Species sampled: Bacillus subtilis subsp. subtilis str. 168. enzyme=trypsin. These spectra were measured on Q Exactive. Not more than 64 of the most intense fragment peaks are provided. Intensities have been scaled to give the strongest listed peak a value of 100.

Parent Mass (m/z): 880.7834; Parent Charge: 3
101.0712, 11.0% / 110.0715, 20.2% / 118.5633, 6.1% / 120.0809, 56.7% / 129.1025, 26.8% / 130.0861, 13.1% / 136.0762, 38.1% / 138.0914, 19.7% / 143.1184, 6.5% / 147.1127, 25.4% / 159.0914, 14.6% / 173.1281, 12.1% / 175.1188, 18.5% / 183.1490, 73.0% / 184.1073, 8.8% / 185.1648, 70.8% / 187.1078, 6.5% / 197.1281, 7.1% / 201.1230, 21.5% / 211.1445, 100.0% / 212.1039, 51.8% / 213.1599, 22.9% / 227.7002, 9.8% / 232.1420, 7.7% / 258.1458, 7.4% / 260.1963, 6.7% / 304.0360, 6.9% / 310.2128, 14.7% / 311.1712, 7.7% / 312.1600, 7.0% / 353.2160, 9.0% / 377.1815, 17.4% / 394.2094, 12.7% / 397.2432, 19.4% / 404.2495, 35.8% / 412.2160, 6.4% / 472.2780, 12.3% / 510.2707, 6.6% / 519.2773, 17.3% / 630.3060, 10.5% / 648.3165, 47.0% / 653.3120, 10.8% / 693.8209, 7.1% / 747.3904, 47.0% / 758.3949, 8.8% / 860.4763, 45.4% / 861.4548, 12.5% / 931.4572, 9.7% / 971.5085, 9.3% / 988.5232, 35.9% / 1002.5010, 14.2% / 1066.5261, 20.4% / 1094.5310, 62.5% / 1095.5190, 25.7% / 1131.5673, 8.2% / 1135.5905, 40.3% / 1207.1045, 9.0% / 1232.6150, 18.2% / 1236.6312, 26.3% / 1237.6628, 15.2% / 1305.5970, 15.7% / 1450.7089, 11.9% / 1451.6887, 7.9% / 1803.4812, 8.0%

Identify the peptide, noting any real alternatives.
VLGDFRENYPNVTFQLVEDGSIK
Match probability: 99%

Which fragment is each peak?
y1 = 147.1127; y2 = 260.1963; y4 = 404.2495; y5 = 519.2773; y6 = 648.3165; y7 = 747.3904; y8 = 860.4763; y9 = 988.5232; y10 = 1135.5905; y11 = 1236.6312; b2 = 213.1599; b8 = 931.4572; b9 = 1094.5310; b11 = 1305.5970; b11^2 = 653.3120; y1-18 = 129.1025; y1-17 = 130.0861; y6-18 = 630.3060; y9-17 = 971.5085; a2 = 185.1648; a9 = 1066.5261; internal-VT-28 = 173.1281; internal-PN-28 = 184.1073; internal-VT = 201.1230; internal-PN = 212.1039; internal-GSI = 258.1458; internal-PNV = 311.1712; internal-TFQ = 377.1815; internal-PNVT = 412.2160; imm(Q) = 101.0712; imm(F) = 120.0809; imm(Y) = 136.0762